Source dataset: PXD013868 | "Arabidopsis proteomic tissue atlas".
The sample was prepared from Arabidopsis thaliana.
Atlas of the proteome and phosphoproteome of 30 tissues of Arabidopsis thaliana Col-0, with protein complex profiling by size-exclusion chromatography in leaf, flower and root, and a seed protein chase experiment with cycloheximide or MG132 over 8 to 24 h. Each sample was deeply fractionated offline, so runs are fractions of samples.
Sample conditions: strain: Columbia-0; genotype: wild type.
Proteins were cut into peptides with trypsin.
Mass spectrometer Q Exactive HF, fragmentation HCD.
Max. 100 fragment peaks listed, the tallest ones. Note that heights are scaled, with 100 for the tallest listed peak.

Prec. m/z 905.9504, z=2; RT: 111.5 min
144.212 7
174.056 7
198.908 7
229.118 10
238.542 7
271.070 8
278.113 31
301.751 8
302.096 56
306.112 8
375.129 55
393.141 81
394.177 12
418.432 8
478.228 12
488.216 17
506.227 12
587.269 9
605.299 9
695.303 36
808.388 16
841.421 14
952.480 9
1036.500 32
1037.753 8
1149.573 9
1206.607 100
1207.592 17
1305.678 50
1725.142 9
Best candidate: SW[Trp->Kynurenin]DIVGIDLISDVSC[Carbamidomethyl]K [80%]; alternatively SW[Trp->Kynurenin]DIVGLDLISDVSC[Carbamidomethyl]K [5%]
Ions assigned, taking the likeliest candidate:
  229.118 internal DI
  278.113 b2+
  375.129 b3-H2O+
  393.141 b3+
  394.177 y3+
  478.228 a4+
  488.216 b4-H2O+
  506.227 b4+
  605.299 b5+
  695.303 y6+
  808.388 y7+
  1036.500 y9+
  1149.573 y10+
  1206.607 y11+
  1305.678 y12+